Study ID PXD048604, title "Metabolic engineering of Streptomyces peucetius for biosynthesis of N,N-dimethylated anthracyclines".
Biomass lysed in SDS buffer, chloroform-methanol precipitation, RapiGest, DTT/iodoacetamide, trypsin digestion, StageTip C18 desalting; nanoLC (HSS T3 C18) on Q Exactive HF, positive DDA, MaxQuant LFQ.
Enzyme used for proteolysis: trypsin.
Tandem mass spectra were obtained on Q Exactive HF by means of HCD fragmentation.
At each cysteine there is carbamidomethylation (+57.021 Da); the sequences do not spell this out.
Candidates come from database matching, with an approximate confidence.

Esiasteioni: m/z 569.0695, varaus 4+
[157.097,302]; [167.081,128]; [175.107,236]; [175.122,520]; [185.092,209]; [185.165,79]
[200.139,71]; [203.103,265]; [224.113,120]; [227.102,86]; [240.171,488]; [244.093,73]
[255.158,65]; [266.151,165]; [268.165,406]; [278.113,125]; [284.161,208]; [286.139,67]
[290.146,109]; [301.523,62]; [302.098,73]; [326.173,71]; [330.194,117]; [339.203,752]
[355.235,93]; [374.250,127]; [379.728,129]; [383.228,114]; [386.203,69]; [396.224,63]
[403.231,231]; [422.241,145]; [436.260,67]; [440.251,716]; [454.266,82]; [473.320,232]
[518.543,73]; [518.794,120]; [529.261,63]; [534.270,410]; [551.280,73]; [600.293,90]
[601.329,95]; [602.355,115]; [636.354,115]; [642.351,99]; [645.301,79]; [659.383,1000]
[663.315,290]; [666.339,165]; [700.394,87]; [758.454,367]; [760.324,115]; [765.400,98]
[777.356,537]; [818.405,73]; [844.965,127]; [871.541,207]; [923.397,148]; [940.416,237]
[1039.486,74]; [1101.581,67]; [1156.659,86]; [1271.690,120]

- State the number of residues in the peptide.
  22 residues in total.

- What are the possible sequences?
  TTPSVVAFAKN[Deamidated]GEVLVGEVAKR, very strong, 98%

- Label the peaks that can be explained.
  * 175.122 = y1
* 374.250 = y3
* 473.320 = y4
* 602.355 = y5
* 659.383 = y6
* 330.194 = y6^2
* 758.454 = y7
* 379.728 = y7^2
* 871.541 = y8
* 1156.659 = y11
* 1271.690 = y12
* 636.354 = y12^2
* 700.394 = y13^2
* 844.965 = y16^2
* 518.543 = y20^4
* 203.103 = b2
* 642.351 = y6-17
* 185.092 = b2-18
* 175.107 = a2
* 266.151 = PSV-18 internal
* 284.161 = PSV internal
* 286.139 = TPS internal
* 302.098 = N[Deamidated]GE internal
* 383.228 = PSVV internal
* 454.266 = PSVVA internal
* 601.329 = PSVVAF internal
* 518.794 = y20^4 13C